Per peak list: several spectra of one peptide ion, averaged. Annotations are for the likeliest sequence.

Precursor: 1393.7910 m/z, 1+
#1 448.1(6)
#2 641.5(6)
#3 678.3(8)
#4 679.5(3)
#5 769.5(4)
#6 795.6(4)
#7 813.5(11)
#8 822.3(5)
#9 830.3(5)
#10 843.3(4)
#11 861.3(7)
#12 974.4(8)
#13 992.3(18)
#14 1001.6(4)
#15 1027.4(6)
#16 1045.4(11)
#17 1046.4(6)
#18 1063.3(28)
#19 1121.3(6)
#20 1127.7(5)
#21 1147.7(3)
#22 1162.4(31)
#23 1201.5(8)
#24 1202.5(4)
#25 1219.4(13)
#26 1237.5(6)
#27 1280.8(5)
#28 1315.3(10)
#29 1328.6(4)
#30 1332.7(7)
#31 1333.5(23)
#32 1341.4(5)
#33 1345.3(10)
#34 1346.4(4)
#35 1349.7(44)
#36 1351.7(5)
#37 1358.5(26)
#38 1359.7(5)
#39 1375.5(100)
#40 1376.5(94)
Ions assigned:
| m/z | ion |
|---|---|
| 992.3 | b10 |
| 1063.3 | b11 +A |
| 1162.4 | b12 +V |
| 1219.4 | b13 +G |
| 861.3 | b9-18 |
| 974.4 | b10-18 |
| 1045.4 | b11-18 |
| 1201.5 | b13-18 |
| 1375.5 | p-18 |
| 1046.4 | b11-18 13C |
| 1202.5 | b13-18 13C |
Rank 1: LVHTLNGSGLAVGR [firm, 99%]
Calculated monoisotopic mass: 1392.7837 Da
Share of listed intensity explained: 42%
Bond coverage: 4 of 13
Source protein: Serine--tRNA ligase (serS, P0A8L1)
Protein positions: 384-397
Stretches of unproven order: L1-L10

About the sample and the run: The sample was obtained from Escherichia coli. Fragmentation method: CID. Fragment m/z values are accurate only to about 0.5.